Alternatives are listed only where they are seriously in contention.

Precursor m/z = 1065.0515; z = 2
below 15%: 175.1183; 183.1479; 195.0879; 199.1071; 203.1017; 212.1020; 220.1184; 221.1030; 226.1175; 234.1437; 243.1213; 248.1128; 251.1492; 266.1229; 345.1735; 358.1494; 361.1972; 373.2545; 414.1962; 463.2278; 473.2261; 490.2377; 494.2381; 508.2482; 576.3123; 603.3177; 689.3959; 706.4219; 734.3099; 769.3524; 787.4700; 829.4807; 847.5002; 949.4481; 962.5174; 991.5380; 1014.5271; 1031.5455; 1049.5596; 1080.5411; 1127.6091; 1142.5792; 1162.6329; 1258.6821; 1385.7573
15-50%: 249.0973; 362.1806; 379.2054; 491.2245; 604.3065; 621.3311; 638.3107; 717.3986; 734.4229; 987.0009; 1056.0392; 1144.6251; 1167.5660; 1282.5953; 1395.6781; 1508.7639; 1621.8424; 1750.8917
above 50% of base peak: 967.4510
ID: QHLELLLDSIPTMFQESK
Confidence: 99%
Modifications: none; Molecular formula: C95H153N23O30S; Monoisotopic mass: 2128.0874 Da; Backbone bonds with an ion: 12 of 17; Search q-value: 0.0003; Measured neutral mass: 2128.088 Da; Residues the ladder does not order: Q1-H2, P11-T12, F14-E16, S17-K18
Ion assignments: int(PT) (199.1071), y2 (234.1437), b2-H2O (248.1128), b2-NH3 (249.0973), int(HL) (251.1492), b2 (266.1229), y3-H2O (345.1735), b3-H2O (361.1972), b3-NH3 (362.1806), b3 (379.2054), y4-H2O (473.2261), b4-H2O (490.2377), b4-NH3 (491.2245), b4 (508.2482), b5-H2O (603.3177), b5-NH3 (604.3065), b5 (621.3311), y5 (638.3107), a6 (706.4219), b6-NH3 (717.3986), int(PTMFQE) (734.3099), b6 (734.4229), y6 (769.3524), b7-H2O (829.4807), b7 (847.5002), y8-H2O (949.4481), b8 (962.5174), y8 (967.4510), b9-H2O (1031.5455), b9 (1049.5596), parent-H2O 2+ (1056.0392), y9 (1080.5411), b10-H2O (1144.6251), b10 (1162.6329), y10 (1167.5660), y11 (1282.5953), y12 (1395.6781), y13 (1508.7639), y14 (1621.8424), y15 (1750.8917)

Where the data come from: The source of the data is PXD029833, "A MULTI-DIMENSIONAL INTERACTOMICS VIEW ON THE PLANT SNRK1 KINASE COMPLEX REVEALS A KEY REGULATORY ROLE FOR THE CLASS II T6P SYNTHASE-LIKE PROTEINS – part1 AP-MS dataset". This sample is of Arabidopsis thaliana origin. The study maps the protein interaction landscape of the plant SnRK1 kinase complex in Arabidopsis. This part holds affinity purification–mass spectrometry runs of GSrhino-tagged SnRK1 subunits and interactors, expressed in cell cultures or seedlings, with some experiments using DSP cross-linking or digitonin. Digested with trypsin.